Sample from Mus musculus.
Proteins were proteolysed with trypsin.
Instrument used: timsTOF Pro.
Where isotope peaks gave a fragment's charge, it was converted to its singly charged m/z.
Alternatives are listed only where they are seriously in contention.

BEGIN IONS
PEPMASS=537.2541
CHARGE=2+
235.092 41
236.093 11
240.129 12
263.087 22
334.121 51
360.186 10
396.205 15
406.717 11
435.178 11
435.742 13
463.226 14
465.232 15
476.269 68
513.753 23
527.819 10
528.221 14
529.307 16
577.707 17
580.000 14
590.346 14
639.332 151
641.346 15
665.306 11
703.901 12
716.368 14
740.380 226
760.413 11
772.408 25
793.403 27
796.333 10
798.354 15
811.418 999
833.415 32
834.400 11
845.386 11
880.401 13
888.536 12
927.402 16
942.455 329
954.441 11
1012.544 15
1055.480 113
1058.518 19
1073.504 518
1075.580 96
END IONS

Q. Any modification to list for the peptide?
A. Yes, it has lactylation on K6.

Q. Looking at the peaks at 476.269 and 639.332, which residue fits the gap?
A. The observed gap, 163.063, agrees with the residue mass of tyrosine (Y), 163.063.

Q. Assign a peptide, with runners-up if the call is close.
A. MMATYK[+72.0211]EK - 90%

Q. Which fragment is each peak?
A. a2 at 235.092, b2 at 263.087, b3 at 334.121, b4 at 435.178, internal-TYK[+72.0211] at 465.232, y3 at 476.269, y4 at 639.332, y5 at 740.380, y6-H2O at 793.403, b6 at 798.354, y6 at 811.418, b7 at 927.402, y7 at 942.455

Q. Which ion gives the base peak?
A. The ion observed at m/z 811.418 is y6. It represents the last 6 residues (ATYKEK), charge 1+.

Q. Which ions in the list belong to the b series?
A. b2, b3, b4, b6 and b7.

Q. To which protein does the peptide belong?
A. Succinate dehydrogenase [ubiquinone] iron-sulfur subunit, mitochondrial (Sdhb, Q9CQA3), residues 271 to 278.

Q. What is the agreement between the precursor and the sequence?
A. m/z calculated: 537.2539. Resulting error: +0.3 ppm.